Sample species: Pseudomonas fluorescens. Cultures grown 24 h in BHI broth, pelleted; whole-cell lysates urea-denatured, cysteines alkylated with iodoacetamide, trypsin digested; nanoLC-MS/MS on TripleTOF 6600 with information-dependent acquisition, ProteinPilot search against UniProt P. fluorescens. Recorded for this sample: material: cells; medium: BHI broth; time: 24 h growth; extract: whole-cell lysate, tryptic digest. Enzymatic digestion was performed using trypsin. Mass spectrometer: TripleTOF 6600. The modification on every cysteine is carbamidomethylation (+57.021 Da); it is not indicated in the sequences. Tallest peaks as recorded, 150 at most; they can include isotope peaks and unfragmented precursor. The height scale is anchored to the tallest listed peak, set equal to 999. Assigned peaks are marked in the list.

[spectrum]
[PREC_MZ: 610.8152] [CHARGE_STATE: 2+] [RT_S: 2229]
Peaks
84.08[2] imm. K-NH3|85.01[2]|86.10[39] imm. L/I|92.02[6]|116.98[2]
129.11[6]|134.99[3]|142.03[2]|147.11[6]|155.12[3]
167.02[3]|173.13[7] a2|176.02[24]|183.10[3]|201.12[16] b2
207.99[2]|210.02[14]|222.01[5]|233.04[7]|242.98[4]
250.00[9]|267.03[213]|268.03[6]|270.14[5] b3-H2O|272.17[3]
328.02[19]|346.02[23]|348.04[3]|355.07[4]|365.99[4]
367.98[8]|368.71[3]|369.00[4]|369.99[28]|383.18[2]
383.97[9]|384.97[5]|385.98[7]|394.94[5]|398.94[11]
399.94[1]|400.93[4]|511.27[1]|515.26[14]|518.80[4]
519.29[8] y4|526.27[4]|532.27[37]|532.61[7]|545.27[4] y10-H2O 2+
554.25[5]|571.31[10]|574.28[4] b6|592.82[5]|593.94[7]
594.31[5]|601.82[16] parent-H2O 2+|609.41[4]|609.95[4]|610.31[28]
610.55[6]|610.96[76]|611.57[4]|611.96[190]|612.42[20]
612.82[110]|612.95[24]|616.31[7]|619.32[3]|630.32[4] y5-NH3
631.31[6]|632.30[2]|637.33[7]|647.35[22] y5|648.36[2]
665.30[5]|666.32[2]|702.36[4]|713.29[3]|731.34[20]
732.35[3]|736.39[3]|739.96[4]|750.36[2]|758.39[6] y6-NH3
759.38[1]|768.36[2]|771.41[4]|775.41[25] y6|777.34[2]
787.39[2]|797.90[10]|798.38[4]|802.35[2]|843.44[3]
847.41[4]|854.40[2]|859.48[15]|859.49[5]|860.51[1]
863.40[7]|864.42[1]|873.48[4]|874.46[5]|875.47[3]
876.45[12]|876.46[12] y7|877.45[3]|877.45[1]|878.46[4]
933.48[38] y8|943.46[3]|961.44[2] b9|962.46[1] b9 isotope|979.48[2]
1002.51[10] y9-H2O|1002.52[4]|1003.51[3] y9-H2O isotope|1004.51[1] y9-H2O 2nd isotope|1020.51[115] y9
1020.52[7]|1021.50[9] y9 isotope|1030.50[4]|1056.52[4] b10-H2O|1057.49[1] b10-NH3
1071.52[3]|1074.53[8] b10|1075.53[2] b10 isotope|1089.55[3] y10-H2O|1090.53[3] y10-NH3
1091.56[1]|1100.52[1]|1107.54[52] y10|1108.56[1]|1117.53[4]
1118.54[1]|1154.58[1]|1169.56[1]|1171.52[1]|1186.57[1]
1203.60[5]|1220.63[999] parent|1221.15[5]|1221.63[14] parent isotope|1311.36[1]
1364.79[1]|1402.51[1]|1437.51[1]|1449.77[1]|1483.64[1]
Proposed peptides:
1. LSSGTQQCVIK (confidence 0.99)
Calculated mass: 1219.6231 Da
Explained intensity: 54%
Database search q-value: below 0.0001
Residues whose order the peaks leave open: C8-V9